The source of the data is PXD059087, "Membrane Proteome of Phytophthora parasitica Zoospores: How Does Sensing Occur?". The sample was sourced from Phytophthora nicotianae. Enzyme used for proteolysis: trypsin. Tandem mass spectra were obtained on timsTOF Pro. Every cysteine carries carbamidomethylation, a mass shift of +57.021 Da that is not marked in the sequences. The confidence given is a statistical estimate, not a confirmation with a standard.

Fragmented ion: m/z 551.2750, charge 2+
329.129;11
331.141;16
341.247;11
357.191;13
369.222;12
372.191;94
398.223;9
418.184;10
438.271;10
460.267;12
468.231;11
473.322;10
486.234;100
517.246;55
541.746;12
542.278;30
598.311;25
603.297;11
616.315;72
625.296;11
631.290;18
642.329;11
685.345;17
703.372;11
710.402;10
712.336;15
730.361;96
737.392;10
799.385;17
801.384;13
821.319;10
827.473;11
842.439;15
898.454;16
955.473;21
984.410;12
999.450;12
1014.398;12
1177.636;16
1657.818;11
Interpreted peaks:
372.191,y4
486.234,y5 +N
642.329,y7 +GV
517.246,b5
616.315,b6 +V
730.361,b7 +N
898.454,b9 +PA
955.473,b10 +G
625.296,y7-17
329.129,b3-18
598.311,b6-18
Call: VSCLGVNPAGQ
Assignment confidence: 99%
Competing matches: none
PTMs: only the fixed ones
Molecular formula: C45H76N14O16S
Calculated monoisotopic mass: 1100.5284 Da
Backbone bonds with an ion: 6 of 10
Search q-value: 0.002
Observed mass: 1100.535 Da
Termini: one end was not made by the enzyme